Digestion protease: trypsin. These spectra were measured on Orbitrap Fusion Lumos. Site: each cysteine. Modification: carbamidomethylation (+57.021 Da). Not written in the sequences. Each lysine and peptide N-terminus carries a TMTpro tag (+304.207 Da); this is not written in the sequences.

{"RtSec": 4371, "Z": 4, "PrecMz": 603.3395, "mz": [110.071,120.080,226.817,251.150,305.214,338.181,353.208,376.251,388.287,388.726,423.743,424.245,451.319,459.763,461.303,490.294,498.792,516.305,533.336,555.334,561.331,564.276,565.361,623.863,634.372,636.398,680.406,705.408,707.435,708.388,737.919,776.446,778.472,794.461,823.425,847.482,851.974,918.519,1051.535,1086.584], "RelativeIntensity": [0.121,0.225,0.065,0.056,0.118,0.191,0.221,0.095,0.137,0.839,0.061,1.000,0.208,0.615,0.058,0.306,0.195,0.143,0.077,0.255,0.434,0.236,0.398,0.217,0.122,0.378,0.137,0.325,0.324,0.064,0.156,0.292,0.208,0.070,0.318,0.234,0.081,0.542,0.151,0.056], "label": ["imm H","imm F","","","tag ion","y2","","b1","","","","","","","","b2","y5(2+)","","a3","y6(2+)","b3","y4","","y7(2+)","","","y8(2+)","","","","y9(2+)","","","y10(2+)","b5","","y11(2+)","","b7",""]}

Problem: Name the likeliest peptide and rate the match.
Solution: ANAFDIDLHIKPEYR [firm, 99%]